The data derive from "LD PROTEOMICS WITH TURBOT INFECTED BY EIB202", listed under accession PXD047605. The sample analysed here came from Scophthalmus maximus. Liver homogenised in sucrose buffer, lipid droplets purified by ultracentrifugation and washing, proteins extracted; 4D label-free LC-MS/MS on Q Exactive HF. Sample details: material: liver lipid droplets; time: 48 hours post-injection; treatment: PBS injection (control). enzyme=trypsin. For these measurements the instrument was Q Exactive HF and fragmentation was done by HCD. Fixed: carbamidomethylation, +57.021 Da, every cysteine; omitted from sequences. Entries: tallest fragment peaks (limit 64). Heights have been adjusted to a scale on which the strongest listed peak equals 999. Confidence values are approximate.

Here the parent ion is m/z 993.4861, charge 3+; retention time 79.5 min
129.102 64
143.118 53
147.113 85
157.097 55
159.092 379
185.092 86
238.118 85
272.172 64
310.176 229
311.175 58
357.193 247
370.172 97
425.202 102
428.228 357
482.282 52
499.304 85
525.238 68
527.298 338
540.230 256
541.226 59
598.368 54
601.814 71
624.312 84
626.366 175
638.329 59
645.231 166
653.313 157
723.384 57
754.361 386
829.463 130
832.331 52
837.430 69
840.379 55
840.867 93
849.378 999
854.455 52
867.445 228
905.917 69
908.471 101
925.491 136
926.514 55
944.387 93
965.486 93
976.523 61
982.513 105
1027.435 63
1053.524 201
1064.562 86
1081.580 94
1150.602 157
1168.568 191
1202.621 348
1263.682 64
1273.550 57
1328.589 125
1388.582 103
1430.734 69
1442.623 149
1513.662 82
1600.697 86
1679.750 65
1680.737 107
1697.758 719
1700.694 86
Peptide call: GLWAVVNNAGVSIPSANCDWLTIDDYK 99%
PTMs: only the fixed ones; Mass error: +2.8 ppm; Bonds covered: 22 of 26; Protein's organism: Scophthalmus maximus
Annotation:
  147.11 y1
  310.18 y2
  425.20 y3
  540.23 y4
  653.31 y5
  754.36 y6
  867.45 y7
  1053.52 y8
  1328.59 y10
  1442.62 y11
  1513.66 y12
  1600.70 y13
  1697.76 y14
  849.38 y14^2+
  905.92 y15^2+
  357.19 b3
  428.23 b4
  527.30 b5
  626.37 b6
  854.46 b8
  925.49 b9
  982.51 b10
  1081.58 b11
  129.10 y1-H2O
  1679.75 y14-H2O
  1680.74 y14-NH3
  840.38 y14-H2O^2+
  840.87 y14-NH3^2+
  723.38 b7-NH3
  837.43 b8-NH3
  908.47 b9-NH3
  965.49 b10-NH3
  1064.56 b11-NH3
  1150.60 b12-H2O
  1263.68 b13-H2O
  143.12 a2
  499.30 a5
  598.37 a6
  157.10 internal-GV
  185.09 internal-PS
  370.17 internal-PSAN
  645.23 internal-PSANCD
  159.09 imm W